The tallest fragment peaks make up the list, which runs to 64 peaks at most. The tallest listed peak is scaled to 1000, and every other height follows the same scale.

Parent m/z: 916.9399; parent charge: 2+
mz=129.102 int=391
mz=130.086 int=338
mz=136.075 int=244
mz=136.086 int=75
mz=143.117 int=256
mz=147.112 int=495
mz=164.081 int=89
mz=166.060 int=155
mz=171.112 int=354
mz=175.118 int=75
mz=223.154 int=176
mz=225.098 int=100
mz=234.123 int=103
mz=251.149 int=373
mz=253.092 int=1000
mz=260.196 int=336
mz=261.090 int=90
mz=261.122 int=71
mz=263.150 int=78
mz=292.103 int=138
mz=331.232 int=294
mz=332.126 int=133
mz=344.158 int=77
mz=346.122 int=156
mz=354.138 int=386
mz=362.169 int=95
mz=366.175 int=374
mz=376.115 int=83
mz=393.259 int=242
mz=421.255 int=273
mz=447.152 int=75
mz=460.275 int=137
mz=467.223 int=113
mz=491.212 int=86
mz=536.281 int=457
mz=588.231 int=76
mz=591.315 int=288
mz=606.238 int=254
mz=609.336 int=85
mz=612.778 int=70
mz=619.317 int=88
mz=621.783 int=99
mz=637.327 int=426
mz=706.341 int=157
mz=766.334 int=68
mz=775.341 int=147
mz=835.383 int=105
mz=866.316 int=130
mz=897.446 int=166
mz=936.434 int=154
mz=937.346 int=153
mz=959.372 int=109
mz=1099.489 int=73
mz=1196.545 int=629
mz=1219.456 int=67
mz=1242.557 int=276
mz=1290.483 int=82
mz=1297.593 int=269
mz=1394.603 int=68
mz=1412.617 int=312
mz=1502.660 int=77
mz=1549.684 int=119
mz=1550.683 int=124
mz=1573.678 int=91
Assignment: AVIHDTPYTEDMEALK
How sure: almost certain
Molecular formula: C80H125N19O28S
Precursor mass error: -0.5 ppm
Intensity explained: 89%
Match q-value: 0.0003
Protein match: Protein SSD1 (SSD1, P24276)
Protein positions: 1012-1027
Measured neutral mass: 1831.865 Da
Order taken from the database: A1-V2
Interpreted peaks:
mz=129.102 int=391 = y1-H2O
mz=130.086 int=338 = y1-NH3
mz=136.075 int=244 = Imm-Y
mz=136.086 int=75 = ?
mz=143.117 int=256 = a2
mz=147.112 int=495 = y1
mz=164.081 int=89 = ?
mz=166.060 int=155 = ?
mz=171.112 int=354 = b2
mz=175.118 int=75 = ?
mz=223.154 int=176 = IH-CO internal
mz=225.098 int=100 = HD-CO internal
mz=234.123 int=103 = ?
mz=251.149 int=373 = IH internal
mz=253.092 int=1000 = HD internal
mz=260.196 int=336 = y2
mz=261.090 int=90 = ME internal
mz=261.122 int=71 = PY internal
mz=263.150 int=78 = ?
mz=292.103 int=138 = ?
mz=331.232 int=294 = y3
mz=332.126 int=133 = MEA internal
mz=344.158 int=77 = TPY-H2O internal
mz=346.122 int=156 = TED internal
mz=354.138 int=386 = HDT internal
mz=362.169 int=95 = TPY internal
mz=366.175 int=374 = IHD internal
mz=376.115 int=83 = EDM internal
mz=393.259 int=242 = a4
mz=421.255 int=273 = b4
mz=447.152 int=75 = DMEA internal
mz=460.275 int=137 = y4
mz=467.223 int=113 = IHDT internal
mz=491.212 int=86 = PYTE internal
mz=536.281 int=457 = b5
mz=588.231 int=76 = ?
mz=591.315 int=288 = y5
mz=606.238 int=254 = PYTED internal
mz=609.336 int=85 = a6
mz=612.778 int=70 = b11-H2O++
mz=619.317 int=88 = b6-H2O
mz=621.783 int=99 = b11++
mz=637.327 int=426 = b6
mz=706.341 int=157 = y6
mz=766.334 int=68 = y13-H2O++
mz=775.341 int=147 = y13++
mz=835.383 int=105 = y7
mz=866.316 int=130 = ?
mz=897.446 int=166 = b8
mz=936.434 int=154 = y8
mz=937.346 int=153 = ?
mz=959.372 int=109 = ?
mz=1099.489 int=73 = y9
mz=1196.545 int=629 = y10
mz=1219.456 int=67 = ?
mz=1242.557 int=276 = b11
mz=1290.483 int=82 = ?
mz=1297.593 int=269 = y11
mz=1394.603 int=68 = y12-H2O
mz=1412.617 int=312 = y12
mz=1502.660 int=77 = ?
mz=1549.684 int=119 = y13
mz=1550.683 int=124 = y13 isotope
mz=1573.678 int=91 = b14

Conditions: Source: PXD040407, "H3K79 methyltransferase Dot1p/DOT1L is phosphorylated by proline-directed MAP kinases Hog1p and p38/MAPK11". Species: Saccharomyces cerevisiae. Recorded for this sample: material: purified Dot1p protein (gel band). Protease used: trypsin. The data come from Q Exactive HF.